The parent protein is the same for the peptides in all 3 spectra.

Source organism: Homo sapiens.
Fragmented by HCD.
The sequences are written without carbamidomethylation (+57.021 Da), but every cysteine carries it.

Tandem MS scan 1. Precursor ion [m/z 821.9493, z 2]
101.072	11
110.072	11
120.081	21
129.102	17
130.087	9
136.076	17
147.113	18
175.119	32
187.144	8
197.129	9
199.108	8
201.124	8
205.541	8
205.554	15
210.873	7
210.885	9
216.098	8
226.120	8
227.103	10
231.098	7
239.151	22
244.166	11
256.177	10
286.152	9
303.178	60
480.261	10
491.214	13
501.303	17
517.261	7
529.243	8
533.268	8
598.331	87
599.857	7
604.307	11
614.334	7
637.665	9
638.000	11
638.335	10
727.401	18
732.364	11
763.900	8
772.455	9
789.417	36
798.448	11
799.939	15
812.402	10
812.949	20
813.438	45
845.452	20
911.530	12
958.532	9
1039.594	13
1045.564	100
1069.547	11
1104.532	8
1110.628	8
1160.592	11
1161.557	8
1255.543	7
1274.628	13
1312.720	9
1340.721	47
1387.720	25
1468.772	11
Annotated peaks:
175.119  y1
303.178  y2
533.268  y4
604.307  y5
732.364  y6
845.452  y7
958.532  y8
1045.564  y9
1160.592  y10
1274.628  y11
1387.720  y12
256.177  b2
598.331  b5
798.448  b7
911.530  b8
1039.594  b9
1110.628  b10
1340.721  b12
1468.772  b13
286.152  y2-NH3
763.900  y13-NH3++
239.151  b2-NH3
1312.720  a12
812.949  p-H2O++
813.438  p-NH3++
201.124  internal-SI
231.098  internal-TE
101.072  Imm-Q
Best hit: VRLNDSILQATEQR, 0.99

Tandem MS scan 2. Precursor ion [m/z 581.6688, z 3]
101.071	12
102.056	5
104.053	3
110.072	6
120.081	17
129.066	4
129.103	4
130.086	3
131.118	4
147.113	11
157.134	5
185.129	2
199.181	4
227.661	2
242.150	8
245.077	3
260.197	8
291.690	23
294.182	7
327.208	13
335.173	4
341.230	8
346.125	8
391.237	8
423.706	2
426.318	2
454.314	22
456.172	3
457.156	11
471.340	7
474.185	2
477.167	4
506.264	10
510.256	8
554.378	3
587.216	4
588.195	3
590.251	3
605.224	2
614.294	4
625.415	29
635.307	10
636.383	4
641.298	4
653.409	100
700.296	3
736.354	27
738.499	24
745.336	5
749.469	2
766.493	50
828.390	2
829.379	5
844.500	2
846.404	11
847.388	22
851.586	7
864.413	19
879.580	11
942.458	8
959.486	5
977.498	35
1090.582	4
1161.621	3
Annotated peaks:
147.113  y1
260.197  y2
391.237  y3
506.264  y4
635.307  y5
736.354  y6
864.413  y7
977.498  y8
1090.582  y9
1161.621  y10
341.230  b3
454.314  b4
227.661  b4++
291.690  b5++
653.409  b6
327.208  b6++
766.493  b7
879.580  b8
129.103  y1-H2O
130.086  y1-NH3
846.404  y7-H2O
847.388  y7-NH3
423.706  y7-H2O++
959.486  y8-H2O
636.383  b6-NH3
749.469  b7-NH3
426.318  a4
625.415  a6
738.499  a7
851.586  a8
157.134  internal-AL-CO
185.129  internal-AL
242.150  internal-LQ
245.077  internal-ED
346.125  internal-TED
474.185  internal-QTED
477.167  internal-TEDM
101.071  Imm-Q
102.056  Imm-E
104.053  Imm-M
Best hit: RALLQAILQTEDMLK, 0.99

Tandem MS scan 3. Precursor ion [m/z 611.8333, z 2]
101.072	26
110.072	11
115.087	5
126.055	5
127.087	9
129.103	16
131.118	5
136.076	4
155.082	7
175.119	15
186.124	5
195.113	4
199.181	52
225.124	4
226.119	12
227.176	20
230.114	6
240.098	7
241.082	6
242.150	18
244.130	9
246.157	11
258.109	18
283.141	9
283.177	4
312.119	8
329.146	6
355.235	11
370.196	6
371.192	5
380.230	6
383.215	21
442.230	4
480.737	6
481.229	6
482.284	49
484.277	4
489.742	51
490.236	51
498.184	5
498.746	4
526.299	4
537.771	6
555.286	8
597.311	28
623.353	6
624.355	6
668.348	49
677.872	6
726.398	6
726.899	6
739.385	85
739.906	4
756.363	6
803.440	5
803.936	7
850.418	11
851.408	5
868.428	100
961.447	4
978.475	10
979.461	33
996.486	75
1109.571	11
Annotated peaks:
175.119  y1
246.157  y2
383.215  y3
482.284  y4
597.311  y5
668.348  y6
739.385  y7
370.196  y7++
868.428  y8
996.486  y9
498.746  y9++
1109.571  y10
555.286  y10++
227.176  b2
355.235  b3
484.277  b4
850.418  y8-H2O
851.408  y8-NH3
978.475  y9-H2O
979.461  y9-NH3
489.742  y9-H2O++
490.236  y9-NH3++
199.181  a2
230.114  internal-QE-CO
240.098  internal-QE-H2O
242.150  internal-LQ
258.109  internal-QE
329.146  internal-QEA
371.192  internal-LQE
442.230  internal-LQEA
101.072  Imm-Q
110.072  Imm-H
Best hit: ILQEAADVHAR, 0.99

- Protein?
  Desmoplakin (DSP, P15924).